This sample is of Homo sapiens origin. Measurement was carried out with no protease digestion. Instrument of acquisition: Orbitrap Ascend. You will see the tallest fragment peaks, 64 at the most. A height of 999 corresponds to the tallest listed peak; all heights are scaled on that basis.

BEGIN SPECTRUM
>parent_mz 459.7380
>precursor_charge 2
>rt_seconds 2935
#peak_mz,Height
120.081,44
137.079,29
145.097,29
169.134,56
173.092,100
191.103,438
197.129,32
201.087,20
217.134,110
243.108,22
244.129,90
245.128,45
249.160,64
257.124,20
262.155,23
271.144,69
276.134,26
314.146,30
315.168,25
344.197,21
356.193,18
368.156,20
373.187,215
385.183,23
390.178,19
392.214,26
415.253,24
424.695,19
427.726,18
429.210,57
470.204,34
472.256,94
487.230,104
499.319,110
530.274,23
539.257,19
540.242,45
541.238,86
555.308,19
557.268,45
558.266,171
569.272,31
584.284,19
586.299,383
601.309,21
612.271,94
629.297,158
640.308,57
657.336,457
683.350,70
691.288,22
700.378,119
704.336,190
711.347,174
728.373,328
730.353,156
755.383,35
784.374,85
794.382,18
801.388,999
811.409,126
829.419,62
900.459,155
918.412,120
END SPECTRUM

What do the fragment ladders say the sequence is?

With a charge of 2+, the precursor at m/z 459.7380 amounts to 917.461 Da as a neutral molecule.

b ladder, starting at 1.007 for a proton, read from the N-terminus:
b2 197.129: +196.122 = a mass that would fit P + V
b3 344.197: +147.068 = F
b4 472.256: +128.059 = Q
b5 586.299: +114.043 = N
b6 657.336: +71.037 = A
b7 728.373: +71.037 = A
b8 829.419: +101.046 = T
Going from the last b ion to the whole peptide (MH+ minus water): 71.04 = A

Combined: [gap 196.122]FQNAATA. These steps give only the mass of each gap.

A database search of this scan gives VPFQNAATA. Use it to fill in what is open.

196.122: VP, 196.121 by calculation
Total: 917.461 Da calculated, 917.461 Da from the precursor.

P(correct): 0.99
Interpreted peaks: 191.10 (y2) | 197.13 (b2) | 344.20 (b3) | 472.26 (b4) | 586.30 (b5) | 657.34 (b6) | 728.37 (b7) | 829.42 (b8) | 173.09 (y2-H2O) | 244.13 (y3-H2O) | 315.17 (y4-H2O) | 429.21 (y5-H2O) | 557.27 (y6-H2O) | 704.34 (y7-H2O) | 801.39 (y8-H2O) | 569.27 (b5-NH3) | 640.31 (b6-NH3) | 711.35 (b7-NH3) | 811.41 (b8-H2O) | 169.13 (a2) | 700.38 (a7) | 217.13 (internal-PF-CO) | 243.11 (internal-QN) | 245.13 (internal-PF) | 257.12 (internal-NAA) | 276.13 (internal-FQ) | 314.15 (internal-QNA) | 373.19 (internal-PFQ) | 385.18 (internal-QNAA) | 390.18 (internal-FQN) | 487.23 (internal-PFQN) | 558.27 (internal-PFQNA) | 120.08 (imm. F)